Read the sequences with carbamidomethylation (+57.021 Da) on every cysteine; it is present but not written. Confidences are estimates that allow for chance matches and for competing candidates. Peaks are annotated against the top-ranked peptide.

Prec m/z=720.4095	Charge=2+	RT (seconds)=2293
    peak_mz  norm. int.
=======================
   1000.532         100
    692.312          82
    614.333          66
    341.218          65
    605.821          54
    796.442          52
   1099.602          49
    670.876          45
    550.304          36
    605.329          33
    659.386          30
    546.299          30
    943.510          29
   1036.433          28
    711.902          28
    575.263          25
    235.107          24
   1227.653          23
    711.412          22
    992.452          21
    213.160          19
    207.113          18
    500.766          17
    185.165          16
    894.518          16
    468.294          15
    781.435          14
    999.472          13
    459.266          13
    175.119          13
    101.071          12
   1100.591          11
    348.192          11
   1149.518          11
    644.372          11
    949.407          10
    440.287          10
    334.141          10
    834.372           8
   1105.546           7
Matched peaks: y1 +R = 175.12 | y4 +GNI = 459.27 | y5 +S = 546.30 | y6 +L = 659.39 | y7 +H = 796.44 | y8 +F = 943.51 | y9 +G = 1000.53 | y9++ = 500.77 | y10 +V = 1099.60 | y10++ = 550.30 | y11 +Q = 1227.65 | y11++ = 614.33 | y12++ +L = 670.88 | b2 +VL = 213.16 | b3 +Q = 341.22 | b4 +V = 440.29 | b6 +GF = 644.37 | b7 +H = 781.44 | b8 +L = 894.52 | y11-H2O++ = 605.33 | y11-NH3++ = 605.82 | a2 = 185.17 | precursor-NH3++ = 711.90 | Q immonium = 101.07
Candidates, best first:
#1 VLQVGFHLSGNIR [0.99]
Mods: none
Chemical formula: C65H106N20O17
Error: -0.0 ppm
Bond coverage: 10 of 12
Observed mass: 1438.804 Da
Order not shown by the fragments: G10-I12

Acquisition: Sample details: run type: standard. Fragmentation method: HCD. No biological sample was used; the peptides were synthesised.